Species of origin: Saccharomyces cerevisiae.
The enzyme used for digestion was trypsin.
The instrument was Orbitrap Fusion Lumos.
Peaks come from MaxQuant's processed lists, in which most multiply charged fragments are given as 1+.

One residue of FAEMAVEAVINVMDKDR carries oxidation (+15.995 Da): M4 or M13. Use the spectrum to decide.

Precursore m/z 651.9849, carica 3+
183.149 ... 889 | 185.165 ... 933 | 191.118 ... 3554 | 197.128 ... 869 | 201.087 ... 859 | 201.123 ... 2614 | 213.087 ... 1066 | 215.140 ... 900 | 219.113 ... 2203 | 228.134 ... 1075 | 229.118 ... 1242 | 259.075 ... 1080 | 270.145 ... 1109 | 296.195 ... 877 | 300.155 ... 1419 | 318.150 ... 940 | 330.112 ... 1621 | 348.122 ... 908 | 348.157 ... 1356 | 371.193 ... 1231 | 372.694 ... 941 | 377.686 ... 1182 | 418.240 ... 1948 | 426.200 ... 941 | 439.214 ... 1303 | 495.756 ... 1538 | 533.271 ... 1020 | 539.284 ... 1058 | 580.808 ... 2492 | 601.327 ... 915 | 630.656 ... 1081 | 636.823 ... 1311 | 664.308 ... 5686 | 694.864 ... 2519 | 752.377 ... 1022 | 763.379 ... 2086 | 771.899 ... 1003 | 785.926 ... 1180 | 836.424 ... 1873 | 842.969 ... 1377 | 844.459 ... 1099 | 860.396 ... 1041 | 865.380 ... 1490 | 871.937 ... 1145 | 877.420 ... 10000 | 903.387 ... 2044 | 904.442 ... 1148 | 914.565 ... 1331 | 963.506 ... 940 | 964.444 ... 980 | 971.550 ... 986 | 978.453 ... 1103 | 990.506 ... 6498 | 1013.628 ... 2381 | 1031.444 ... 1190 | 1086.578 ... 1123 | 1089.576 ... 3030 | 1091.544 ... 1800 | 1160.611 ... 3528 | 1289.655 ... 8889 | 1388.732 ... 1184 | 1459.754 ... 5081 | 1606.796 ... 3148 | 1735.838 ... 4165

The ions y7 at 877.420, y8 at 990.506 and y11 at 1289.655 fit M4 and not M13. With the modification at M4, the peptide reads FAEM[+15.9949]AVEAVINVMDKDR.

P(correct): 99%
Assignments: a2 (191.118), AE internal (201.087), VE-CO internal (201.123), b2 (219.113), IN internal (228.134), VE internal (229.118), AVE internal (300.155), M[+15.9949]AV internal (318.150), AEM[+15.9949]-H2O internal (330.112), AEM[+15.9949] internal (348.122), b3 (348.157), AVEA internal (371.193), y3 (418.240), y7^2 (439.214), y8^2 (495.756), y4 (533.271), y10^2 (580.808), prec-CH4SO^3 (630.656), y11-NH3^2 (636.823), y5 (664.308), y12^2 (694.864), y6 (763.379), y7-NH3 (860.396), b8 (865.380), y7 (877.420), b9 (964.444), y8 (990.506), y9 (1089.576), y10 (1160.611), y11 (1289.655), y12 (1388.732), y13 (1459.754), y14 (1606.796), y15 (1735.838)